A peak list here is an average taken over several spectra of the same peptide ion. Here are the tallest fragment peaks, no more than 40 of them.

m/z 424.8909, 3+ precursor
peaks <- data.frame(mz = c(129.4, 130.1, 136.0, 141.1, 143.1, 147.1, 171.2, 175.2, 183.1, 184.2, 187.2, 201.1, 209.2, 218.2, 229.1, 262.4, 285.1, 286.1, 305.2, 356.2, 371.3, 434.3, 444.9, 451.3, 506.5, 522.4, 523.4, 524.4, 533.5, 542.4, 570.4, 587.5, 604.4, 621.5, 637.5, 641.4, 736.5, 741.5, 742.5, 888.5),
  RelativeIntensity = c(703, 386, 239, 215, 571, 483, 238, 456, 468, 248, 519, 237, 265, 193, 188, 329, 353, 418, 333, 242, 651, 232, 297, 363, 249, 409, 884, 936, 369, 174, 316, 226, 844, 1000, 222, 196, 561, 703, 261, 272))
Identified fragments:
a2	143.1
y1	147.1
b2	171.2
y2-NH3	201.1
y2	218.2
b3	286.1
y3	305.2
y4	434.3
y8++	444.9
y5	533.5
y11++	587.5
y6	604.4
y7	741.5
y7 isotope	742.5
y8	888.5
First choice: VADVFHAVESAK
Probability correct: 99%
PTMs: none
Molecular formula: C57H89N15O18
Explained intensity: 35%
Residues the ladder does not order: none

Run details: The material is from Zea mays. Method used for fragmentation: HCD. Fragments were measured at unit resolution, so match them within 0.5 m/z.